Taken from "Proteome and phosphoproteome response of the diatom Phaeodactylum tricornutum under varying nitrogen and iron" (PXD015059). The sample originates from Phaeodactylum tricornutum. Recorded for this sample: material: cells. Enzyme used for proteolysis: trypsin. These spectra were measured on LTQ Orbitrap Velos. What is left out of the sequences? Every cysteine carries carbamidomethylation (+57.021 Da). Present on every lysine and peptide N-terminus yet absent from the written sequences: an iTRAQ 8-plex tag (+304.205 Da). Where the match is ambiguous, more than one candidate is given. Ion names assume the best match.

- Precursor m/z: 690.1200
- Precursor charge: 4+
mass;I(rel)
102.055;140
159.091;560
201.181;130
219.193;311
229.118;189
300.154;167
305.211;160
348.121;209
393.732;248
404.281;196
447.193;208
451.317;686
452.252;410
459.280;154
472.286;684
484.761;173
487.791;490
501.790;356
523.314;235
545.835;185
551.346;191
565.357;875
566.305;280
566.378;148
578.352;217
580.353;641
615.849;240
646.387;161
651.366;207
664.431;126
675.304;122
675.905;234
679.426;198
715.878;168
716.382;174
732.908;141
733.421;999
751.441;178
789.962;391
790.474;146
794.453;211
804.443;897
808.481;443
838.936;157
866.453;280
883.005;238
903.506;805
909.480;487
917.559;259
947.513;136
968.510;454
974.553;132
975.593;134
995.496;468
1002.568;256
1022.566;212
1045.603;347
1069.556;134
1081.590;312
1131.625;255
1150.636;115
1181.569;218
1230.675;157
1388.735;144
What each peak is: 451.317 (y1), 565.357 (y2), 664.431 (y3), 808.481 (y5), 968.510 (y6), 484.761 (y6²⁺), 1081.590 (y7), 404.281 (b1), 578.352 (b3), 804.443 (b5), 903.506 (b6), 1002.568 (b7), 1131.625 (b8), 1230.675 (b9), 790.474 (y5-H2O), 300.154 (int. EVA), 348.121 (int. AEM(ox)), 447.193 (int. VAEM(ox)), 102.055 (imm(E)), 305.211 (cleaved tag)
Proposed sequence: VSSPEVVEVAEM(ox)VLCGSVNK (99%)
PTMs: oxidation on M12; Formula: C104[13C]14H201N29[15N]2O39S2; Calculated mass: 2756.4550 Da; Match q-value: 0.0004